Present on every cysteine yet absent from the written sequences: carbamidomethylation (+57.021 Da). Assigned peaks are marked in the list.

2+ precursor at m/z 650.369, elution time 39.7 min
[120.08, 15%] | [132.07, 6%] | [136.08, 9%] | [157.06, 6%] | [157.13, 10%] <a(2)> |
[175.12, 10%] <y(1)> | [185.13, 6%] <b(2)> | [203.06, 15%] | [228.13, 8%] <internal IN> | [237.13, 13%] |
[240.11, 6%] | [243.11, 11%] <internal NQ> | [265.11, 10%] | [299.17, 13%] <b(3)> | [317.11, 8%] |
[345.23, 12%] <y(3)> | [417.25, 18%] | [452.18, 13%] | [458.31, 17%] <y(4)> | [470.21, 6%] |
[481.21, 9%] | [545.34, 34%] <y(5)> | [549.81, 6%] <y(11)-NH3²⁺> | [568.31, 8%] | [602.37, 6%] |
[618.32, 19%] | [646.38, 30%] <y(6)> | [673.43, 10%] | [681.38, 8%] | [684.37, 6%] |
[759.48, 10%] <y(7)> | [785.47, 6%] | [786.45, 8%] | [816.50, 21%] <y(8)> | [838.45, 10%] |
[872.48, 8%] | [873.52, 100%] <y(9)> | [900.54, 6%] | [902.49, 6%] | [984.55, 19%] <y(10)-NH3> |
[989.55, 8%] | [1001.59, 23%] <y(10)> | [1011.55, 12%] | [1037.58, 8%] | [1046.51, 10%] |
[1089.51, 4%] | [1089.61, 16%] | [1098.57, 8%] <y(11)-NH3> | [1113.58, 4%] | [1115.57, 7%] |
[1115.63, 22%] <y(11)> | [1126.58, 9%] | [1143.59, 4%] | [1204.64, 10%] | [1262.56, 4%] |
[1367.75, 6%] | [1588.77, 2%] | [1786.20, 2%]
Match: AINQGGLTSLAVR
P(correct): 0.99
PTMs: none
Elemental formula: C55H98N18O18
Monoisotopic mass: 1298.7306 Da
Explained intensity: 51%
Precursor neutral mass: 1298.723 Da
Order taken from the database: A1-I2, A11-V12

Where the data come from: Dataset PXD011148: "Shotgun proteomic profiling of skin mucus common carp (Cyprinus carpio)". The sample originates from Cyprinus carpio. Conditions of this sample: material: skin mucus; treatment: Ichthyophthirius multifiliis exposure by cohabitation; time: 9 days post-exposure; group: exposed 9 days. Protein digestion was performed with trypsin. MS used: TripleTOF 5600.